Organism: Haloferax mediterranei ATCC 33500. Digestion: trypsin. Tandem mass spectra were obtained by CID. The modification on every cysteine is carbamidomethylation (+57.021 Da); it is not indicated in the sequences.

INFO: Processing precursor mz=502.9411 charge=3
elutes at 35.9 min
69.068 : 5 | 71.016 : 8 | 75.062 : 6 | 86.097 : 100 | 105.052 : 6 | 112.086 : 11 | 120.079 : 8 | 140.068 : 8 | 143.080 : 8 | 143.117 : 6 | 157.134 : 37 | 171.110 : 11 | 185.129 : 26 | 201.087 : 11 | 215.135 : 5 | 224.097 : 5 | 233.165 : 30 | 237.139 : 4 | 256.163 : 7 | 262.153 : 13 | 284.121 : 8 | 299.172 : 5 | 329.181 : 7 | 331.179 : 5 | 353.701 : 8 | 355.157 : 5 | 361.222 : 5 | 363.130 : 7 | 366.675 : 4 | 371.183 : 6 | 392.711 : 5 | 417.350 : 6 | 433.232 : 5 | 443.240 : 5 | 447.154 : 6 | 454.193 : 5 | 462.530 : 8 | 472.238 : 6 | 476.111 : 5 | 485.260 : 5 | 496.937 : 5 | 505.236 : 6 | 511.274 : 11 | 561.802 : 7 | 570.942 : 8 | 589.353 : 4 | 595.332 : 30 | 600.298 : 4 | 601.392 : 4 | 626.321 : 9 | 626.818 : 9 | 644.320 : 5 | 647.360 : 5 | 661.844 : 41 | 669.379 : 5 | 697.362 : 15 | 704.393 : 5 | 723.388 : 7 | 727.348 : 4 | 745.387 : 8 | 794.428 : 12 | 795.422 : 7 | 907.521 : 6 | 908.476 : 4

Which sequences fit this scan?
IAAETNLAQPHVSR (99%)

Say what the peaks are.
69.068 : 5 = n/a | 71.016 : 8 = n/a | 75.062 : 6 = n/a | 86.097 : 100 = imm(L/I) | 105.052 : 6 = n/a | 112.086 : 11 = imm(R-NH3) | 120.079 : 8 = n/a | 140.068 : 8 = n/a | 143.080 : 8 = AA internal | 143.117 : 6 = n/a | 157.134 : 37 = a2 | 171.110 : 11 = n/a | 185.129 : 26 = b2 | 201.087 : 11 = AE internal | 215.135 : 5 = n/a | 224.097 : 5 = n/a | 233.165 : 30 = n/a | 237.139 : 4 = n/a | 256.163 : 7 = b3 | 262.153 : 13 = y2 | 284.121 : 8 = n/a | 299.172 : 5 = NLA internal | 329.181 : 7 = TNL internal | 331.179 : 5 = n/a | 353.701 : 8 = n/a | 355.157 : 5 = n/a | 361.222 : 5 = y3 | 363.130 : 7 = n/a | 366.675 : 4 = n/a | 371.183 : 6 = n/a | 392.711 : 5 = n/a | 417.350 : 6 = n/a | 433.232 : 5 = n/a | 443.240 : 5 = n/a | 447.154 : 6 = n/a | 454.193 : 5 = n/a | 462.530 : 8 = n/a | 472.238 : 6 = n/a | 476.111 : 5 = n/a | 485.260 : 5 = n/a | 496.937 : 5 = p-H2O 3+ | 505.236 : 6 = n/a | 511.274 : 11 = y9 2+ | 561.802 : 7 = y10 2+ | 570.942 : 8 = n/a | 589.353 : 4 = n/a | 595.332 : 30 = y5 | 600.298 : 4 = b6 | 601.392 : 4 = n/a | 626.321 : 9 = y11 2+ | 626.818 : 9 = y11 2+ isotope | 644.320 : 5 = n/a | 647.360 : 5 = n/a | 661.844 : 41 = y12 2+ | 669.379 : 5 = n/a | 697.362 : 15 = y13 2+ | 704.393 : 5 = n/a | 723.388 : 7 = y6 | 727.348 : 4 = n/a | 745.387 : 8 = n/a | 794.428 : 12 = y7 | 795.422 : 7 = n/a | 907.521 : 6 = y8 | 908.476 : 4 = n/a

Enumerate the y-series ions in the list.
y2, y3, y5, y6, y7, y8, y9, y10, y11, y12 and y13.

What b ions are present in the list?
b2, b3 and b6.

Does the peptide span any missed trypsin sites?
It has none.

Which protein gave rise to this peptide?
Transcriptional regulator (HFX_1482, I3R4N0), residues 35 to 48.